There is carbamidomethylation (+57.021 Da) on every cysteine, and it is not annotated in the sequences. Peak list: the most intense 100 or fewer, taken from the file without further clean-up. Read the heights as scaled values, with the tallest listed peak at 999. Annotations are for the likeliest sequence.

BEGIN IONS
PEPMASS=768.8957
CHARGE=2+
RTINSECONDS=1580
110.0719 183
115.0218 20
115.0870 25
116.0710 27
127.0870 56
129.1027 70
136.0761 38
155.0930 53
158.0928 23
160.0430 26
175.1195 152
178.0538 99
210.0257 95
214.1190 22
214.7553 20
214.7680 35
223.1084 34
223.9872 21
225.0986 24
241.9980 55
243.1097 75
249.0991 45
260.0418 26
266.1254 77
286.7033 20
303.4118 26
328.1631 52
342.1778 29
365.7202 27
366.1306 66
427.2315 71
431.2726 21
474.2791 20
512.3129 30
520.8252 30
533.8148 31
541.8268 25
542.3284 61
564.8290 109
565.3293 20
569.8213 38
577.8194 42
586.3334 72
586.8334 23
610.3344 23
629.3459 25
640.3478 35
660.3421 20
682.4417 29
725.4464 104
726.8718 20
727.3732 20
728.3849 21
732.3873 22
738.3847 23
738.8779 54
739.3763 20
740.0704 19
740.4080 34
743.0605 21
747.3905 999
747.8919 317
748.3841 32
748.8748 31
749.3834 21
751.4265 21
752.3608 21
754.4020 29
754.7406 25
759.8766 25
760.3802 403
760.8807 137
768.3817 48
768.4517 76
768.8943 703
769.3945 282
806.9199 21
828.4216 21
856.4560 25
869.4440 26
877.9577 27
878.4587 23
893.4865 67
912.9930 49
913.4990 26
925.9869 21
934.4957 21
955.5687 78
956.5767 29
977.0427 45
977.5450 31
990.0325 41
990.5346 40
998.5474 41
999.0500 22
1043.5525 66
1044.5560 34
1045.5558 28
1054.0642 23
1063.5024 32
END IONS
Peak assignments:
175.1195,y1 +R
474.2791,y4 +AK[Carbamyl]G
660.3421,y6 +GE
586.3334,y10 2+
366.1306,b3 +SYD
1063.5024,b9
158.0928,y1-NH3
577.8194,y10-NH3 2+
223.1084,a2
760.3802,precursor-NH3 2+
768.8943,precursor 2+
136.0761,Imm-Y
586.8334,y10 2+ M+1
760.8807,precursor-NH3 2+ M+1
769.3945,precursor 2+ M+1
Top hit: SYDILREGEAK[Carbamyl]GR (prob. 75%); or something else (prob. 25%)
Measured neutral mass: 1535.777 Da

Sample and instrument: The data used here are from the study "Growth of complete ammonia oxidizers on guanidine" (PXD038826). The biological source of the sample is Candidatus Nitrospira inopinata. Proteolysis was carried out with trypsin. The fragmentation method was HCD, and the measurements were made on Q Exactive HF.